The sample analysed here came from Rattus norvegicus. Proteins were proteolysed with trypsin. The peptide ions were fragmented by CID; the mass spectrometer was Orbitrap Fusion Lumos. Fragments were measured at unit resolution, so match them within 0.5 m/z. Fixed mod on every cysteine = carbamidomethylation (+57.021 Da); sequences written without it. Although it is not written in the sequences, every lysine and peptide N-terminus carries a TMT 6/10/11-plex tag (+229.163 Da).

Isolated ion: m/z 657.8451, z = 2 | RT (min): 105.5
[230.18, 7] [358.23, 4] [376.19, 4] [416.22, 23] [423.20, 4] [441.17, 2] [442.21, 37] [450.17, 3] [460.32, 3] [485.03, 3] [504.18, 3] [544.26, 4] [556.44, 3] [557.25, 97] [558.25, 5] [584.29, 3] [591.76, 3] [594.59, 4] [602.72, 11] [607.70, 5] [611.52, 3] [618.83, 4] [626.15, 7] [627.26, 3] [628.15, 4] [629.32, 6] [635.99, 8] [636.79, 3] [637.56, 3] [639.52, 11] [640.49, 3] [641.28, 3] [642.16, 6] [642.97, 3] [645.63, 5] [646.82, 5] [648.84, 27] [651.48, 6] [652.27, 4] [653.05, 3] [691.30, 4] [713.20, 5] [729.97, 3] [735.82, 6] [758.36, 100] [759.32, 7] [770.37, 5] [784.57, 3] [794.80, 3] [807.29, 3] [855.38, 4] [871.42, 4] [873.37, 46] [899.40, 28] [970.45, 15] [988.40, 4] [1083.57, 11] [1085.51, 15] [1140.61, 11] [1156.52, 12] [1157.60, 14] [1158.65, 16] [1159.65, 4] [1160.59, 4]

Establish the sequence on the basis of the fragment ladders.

With a charge of 2+, the precursor at m/z 657.8451 amounts to 1313.676 Da as a neutral molecule.

The y series is read from the C-terminus and starts from water plus a proton (19.018):
y? 416.22: +397.20 = a stretch of undetermined residues
y? 758.36: +342.14 = a gap consistent with R + W
y? 873.37: +115.01 = D
y? 988.40: +115.03 = D
From the last y ion to the intact peptide (MH+): 326.28 = P with the terminal +229.16

With a proton (1.007) as the starting point, the b ladder from the N-terminus reads:
b2 442.21: +441.20 = a gap consistent with D + P, or L/I + V, after taking off the terminal +229.16
b3 557.25: +115.04 = D
b? 770.37: +213.12 = a gap consistent with G + R, or N + V
b? 899.40: +129.03 = E
b? 970.45: +71.05 = A
b? 1083.57: +113.12 = L/I
b? 1140.61: +57.04 = G
What remains between the final b ion and the whole peptide (MH+, less water)? 156.06 = R

These singly charged ions give only part of the sequence: PDD[213.12]EALGR. L = Leu or Ile.

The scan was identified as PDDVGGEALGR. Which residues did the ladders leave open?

213.12: VGG, 213.111 by calculation
Peptide mass: 1313.678 Da (calculated).

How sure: secure, 99%
Fragment assignments: 758.36 y8; 557.25 b3; 873.37 y9; 442.21 b2; 899.40 b7; 648.84 precursor-H2O²⁺; 416.22 y4; 970.45 b8; 1083.57 b9; 1140.61 b10; 759.32 y8+i; 770.37 b6; 558.25 b3+i; 871.42 a7; 855.38 y9-H2O; 988.40 y10; 641.28 y7-H2O; 584.29 y6-H2O